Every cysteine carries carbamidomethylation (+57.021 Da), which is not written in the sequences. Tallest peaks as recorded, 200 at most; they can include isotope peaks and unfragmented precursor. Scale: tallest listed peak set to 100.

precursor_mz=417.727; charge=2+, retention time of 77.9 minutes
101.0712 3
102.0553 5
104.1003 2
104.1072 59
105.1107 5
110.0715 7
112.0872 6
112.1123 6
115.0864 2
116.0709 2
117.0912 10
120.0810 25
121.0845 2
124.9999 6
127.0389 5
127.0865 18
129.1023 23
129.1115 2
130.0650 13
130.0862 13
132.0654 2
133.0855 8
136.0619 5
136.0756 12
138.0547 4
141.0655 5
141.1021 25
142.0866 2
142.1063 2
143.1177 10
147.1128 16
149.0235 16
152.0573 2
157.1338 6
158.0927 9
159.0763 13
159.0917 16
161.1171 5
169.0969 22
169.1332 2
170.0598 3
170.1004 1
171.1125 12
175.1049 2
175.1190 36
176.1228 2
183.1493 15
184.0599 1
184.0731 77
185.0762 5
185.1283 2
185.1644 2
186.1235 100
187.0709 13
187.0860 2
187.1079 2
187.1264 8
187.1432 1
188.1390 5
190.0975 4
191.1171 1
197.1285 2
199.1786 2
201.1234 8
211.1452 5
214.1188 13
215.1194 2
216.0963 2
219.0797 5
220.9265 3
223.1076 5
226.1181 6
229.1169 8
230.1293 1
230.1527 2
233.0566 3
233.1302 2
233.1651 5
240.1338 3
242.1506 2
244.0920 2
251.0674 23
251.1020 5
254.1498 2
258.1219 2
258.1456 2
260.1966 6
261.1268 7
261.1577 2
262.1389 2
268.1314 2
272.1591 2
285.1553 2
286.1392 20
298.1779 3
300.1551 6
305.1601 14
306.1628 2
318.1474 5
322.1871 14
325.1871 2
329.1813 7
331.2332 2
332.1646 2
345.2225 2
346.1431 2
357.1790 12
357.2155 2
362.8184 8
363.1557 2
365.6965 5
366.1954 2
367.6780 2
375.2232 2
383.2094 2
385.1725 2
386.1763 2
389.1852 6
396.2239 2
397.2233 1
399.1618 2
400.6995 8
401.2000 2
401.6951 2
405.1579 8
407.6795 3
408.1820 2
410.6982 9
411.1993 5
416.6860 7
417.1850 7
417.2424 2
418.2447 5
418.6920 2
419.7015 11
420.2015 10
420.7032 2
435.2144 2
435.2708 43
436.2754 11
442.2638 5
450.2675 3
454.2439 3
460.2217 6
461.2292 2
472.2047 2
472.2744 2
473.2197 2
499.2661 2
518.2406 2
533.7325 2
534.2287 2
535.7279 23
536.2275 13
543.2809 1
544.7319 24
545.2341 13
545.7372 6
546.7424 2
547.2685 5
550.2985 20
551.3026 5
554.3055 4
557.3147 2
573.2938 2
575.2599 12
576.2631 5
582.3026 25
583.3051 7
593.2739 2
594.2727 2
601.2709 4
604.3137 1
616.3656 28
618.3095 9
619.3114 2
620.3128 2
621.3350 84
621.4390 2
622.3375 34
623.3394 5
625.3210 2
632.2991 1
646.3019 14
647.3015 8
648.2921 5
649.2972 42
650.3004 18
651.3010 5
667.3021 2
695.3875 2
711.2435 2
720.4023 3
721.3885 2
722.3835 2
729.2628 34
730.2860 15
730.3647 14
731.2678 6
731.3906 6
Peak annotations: 175.12 is y1; 322.19 is y2; 435.27 is y3; 550.30 is y4; 621.34 is y5; 720.40 is y6; 214.12 is b2; 285.16 is b3; 158.09 is y1-NH3; 305.16 is y2-NH3; 604.31 is y5-NH3; 268.13 is b3-NH3; 186.12 is a2; 286.14 is internal-VAD; 300.16 is internal-ADL; 112.09 is R-NH3 immonium; 120.08 is F immonium; 121.08 is F immonium isotope; 176.12 is y1 isotope; 215.12 is b2 isotope; 306.16 is y2-NH3 isotope; 436.28 is y3 isotope; 551.30 is y4 isotope; 622.34 is y5 isotope; 623.34 is y5 2nd isotope
Candidate sequences:
- NVADLFR (prob. 0.99)
PTMs: none
Calculated mass: 833.4396 Da
Protein: Complex 1 LYR protein domain-containing protein (D9Q98_004620, A0A9D4TPZ5)
Residues: 62-68
Neutral mass: 833.439 Da
Stretches of unproven order: none

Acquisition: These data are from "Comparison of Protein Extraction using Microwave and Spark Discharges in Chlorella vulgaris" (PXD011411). Source organism: Chlorella vulgaris. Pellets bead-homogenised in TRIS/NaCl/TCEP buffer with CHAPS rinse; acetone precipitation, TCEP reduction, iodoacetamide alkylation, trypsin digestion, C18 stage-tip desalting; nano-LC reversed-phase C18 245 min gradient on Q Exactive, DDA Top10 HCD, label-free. Recorded for this sample: material: whole cells; treatment: spark discharge; extract: pellet; time: directly processed. Proteins were cut into peptides with trypsin. Recorded with HCD fragmentation (instrument: Q Exactive).